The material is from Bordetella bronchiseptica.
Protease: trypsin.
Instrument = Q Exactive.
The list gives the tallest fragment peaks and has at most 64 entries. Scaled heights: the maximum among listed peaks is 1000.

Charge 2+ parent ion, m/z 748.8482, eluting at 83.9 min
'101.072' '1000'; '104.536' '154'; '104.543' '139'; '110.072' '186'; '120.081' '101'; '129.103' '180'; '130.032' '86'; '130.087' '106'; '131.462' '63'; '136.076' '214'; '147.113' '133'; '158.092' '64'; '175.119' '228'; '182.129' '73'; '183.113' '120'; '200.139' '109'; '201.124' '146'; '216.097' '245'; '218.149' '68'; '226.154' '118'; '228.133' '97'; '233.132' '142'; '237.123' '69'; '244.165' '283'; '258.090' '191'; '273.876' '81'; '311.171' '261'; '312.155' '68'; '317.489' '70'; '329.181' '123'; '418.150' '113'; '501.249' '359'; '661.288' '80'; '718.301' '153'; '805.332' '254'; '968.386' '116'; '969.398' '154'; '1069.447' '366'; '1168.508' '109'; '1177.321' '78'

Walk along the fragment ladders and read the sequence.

The neutral mass is 1495.682 Da for the 2+ precursor at m/z 748.8482.

y series read C-terminus first; origin at water plus a proton (19.018):
y1 147.113: +128.095 = K
y2 244.165: +97.052 = P
y4 501.249: +257.084 = a gap that could be C(+57.02) + P, or E + Q
y5 661.288: +160.039 = C(+57.02)
y6 718.301: +57.013 = G
y7 805.332: +87.031 = S
y8 968.386: +163.054 = Y
y9 1069.447: +101.061 = T
y10 1168.508: +99.061 = V
Step from the last y ion to MH+: 328.18 = residues not identified by this step

Take a proton (1.007) as the start and read the b series from the N-terminus:
b2 201.124: +200.117 = a gap that could be L/I + S, or T + V
b3 329.181: +128.057 = Q

So far the sequence reads [gap 200.117]QVTYSGC(cam)[gap 257.084]PK, with masses in place of the unread parts.

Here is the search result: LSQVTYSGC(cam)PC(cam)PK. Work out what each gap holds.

Gap 200.117 -> LS (200.116)
Gap 257.084 -> PC(cam) (257.083)
Peptide mass: 1495.680 Da (calculated).

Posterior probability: 99%
Marked peaks: y_1 147.113 | y_2 244.165 | y_4 501.249 | y_5 661.288 | y_6 718.301 | y_7 805.332 | y_8 968.386 | y_9 1069.447 | y_10 1168.508 | b_2 201.124 | b_3 329.181 | y_1-H2O 129.103 | y_1-NH3 130.087 | y_2-H2O 226.154 | b_2-H2O 183.113 | b_3-H2O 311.171 | b_3-NH3 312.155 | int. QV-CO 200.139 | int. SQ 216.097 | int. QV 228.133 | int. C(cam)P 258.090 | immonium Q 101.072 | immonium Y 136.076